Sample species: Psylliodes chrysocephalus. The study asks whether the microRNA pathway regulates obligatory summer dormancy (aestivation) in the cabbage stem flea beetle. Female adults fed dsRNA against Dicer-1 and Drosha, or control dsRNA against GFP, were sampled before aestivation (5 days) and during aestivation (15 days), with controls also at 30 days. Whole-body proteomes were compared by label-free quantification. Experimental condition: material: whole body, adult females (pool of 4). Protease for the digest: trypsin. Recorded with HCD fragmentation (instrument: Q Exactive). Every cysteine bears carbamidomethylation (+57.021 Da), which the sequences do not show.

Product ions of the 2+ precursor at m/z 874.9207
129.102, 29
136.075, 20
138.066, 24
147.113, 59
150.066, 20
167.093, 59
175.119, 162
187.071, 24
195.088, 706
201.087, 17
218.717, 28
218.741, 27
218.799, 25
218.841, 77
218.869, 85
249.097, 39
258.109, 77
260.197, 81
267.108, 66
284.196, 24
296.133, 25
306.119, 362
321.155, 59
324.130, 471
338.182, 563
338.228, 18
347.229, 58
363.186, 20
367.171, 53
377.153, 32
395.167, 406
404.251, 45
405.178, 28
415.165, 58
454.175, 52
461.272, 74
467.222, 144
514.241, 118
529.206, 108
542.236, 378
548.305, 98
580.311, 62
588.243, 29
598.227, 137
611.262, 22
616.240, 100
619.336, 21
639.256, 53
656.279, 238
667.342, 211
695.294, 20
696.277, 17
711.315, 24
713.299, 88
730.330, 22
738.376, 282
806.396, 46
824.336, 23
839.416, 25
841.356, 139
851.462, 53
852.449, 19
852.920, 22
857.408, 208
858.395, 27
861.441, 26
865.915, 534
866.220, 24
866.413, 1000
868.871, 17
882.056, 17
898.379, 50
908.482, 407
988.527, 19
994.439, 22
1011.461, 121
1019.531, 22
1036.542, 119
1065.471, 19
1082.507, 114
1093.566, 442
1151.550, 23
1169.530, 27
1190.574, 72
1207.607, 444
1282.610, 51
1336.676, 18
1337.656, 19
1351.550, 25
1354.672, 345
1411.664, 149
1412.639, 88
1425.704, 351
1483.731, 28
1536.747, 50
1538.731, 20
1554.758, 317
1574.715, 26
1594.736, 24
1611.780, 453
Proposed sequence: HGEAFNGQGLASLEYR
Match confidence: 0.99
Alternative assignments: none
PTMs: none
Error: -0.5 ppm
Share of listed intensity explained: 83%
Cleavages seen: 15 of 15
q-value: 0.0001
Source protein: Apolipophorin (PSYICH_LOCUS3168, A0A9P0CET2)
Protein positions: 1554-1569
Observed mass: 1747.827 Da
Peak assignments:
- y1, 175.119
- y2, 338.182
- y3, 467.222
- y4, 580.311
- y5, 667.342
- y6, 738.376
- y7, 851.462
- y8, 908.482
- y9, 1036.542
- y10, 1093.566
- y11, 1207.607
- y12, 1354.672
- y13, 1425.704
- y14, 1554.758
- y15, 1611.780
- y15(2+), 806.396
- b2, 195.088
- b3, 324.130
- b4, 395.167
- b5, 542.236
- b6, 656.279
- b7, 713.299
- b8, 841.356
- b9, 898.379
- b10, 1011.461
- b11, 1082.507
- b12, 1169.530
- b13, 1282.610
- b14, 1411.664
- b15, 1574.715
- y2-NH3, 321.155
- y11-NH3, 1190.574
- y12-H2O, 1336.676
- y12-NH3, 1337.656
- y14-H2O, 1536.747
- y15-NH3, 1594.736
- b3-H2O, 306.119
- b4-H2O, 377.153
- b6-NH3, 639.256
- b7-H2O, 695.294
- b7-NH3, 696.277
- b8-NH3, 824.336
- b10-NH3, 994.439
- b11-NH3, 1065.471
- a2, 167.093
- a3, 296.133
- a4, 367.171
- a5, 514.241
- parent-H2O(2+), 865.915
- parent-NH3(2+), 866.413
- internal-GE, 187.071
- internal-EA, 201.087
- internal-GEA, 258.109
- internal-GEAF, 405.178
- immonium Y, 136.075